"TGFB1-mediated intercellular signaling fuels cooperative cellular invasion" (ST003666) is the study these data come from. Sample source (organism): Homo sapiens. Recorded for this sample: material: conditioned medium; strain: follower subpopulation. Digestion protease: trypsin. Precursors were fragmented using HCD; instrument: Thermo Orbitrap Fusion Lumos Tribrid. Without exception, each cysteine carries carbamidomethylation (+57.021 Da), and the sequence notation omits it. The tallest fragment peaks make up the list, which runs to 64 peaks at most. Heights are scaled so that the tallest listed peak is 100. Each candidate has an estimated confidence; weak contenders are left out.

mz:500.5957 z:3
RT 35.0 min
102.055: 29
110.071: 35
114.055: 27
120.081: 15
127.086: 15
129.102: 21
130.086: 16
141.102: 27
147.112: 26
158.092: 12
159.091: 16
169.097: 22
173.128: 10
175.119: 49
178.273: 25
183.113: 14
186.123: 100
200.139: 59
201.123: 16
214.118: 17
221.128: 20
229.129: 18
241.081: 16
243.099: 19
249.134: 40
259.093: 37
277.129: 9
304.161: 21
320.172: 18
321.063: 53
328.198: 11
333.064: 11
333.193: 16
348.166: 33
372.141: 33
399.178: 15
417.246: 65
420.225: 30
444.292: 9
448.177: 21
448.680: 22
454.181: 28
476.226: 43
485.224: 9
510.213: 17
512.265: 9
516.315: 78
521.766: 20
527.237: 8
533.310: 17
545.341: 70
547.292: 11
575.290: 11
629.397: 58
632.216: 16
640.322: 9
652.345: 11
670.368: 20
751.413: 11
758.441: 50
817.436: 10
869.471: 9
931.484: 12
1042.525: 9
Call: NVNIQNFHISWK
Estimated probability: 99%
Modifications: none | Chemical formula: C69H102N20O18 | Theoretical neutral mass: 1498.7681 Da | Mass error: -1.9 ppm | Intensity explained: 26% | Bonds covered: 8 of 11 | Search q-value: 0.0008 | Taxon: Homo sapiens | Neutral mass: 1498.765 Da | Order not fixed by the main ion series: N1-V2, N3-Q5
Annotated peaks:
ion	m/z
H immonium	110.071
F immonium	120.081
y(1)-H2O	129.102
y(1)-NH3	130.086
y(1)	147.112
W immonium	159.091
a(2)	186.123
b(2)	214.118
y(2)	333.193
int NFH	399.178
y(3)	420.225
int NFHI	512.265
y(8)-NH3++	521.766
int QNFH	527.237
y(4)	533.310
b(10)-H2O++	575.290
y(5)	670.368
y(6)	817.436
y(7)	931.484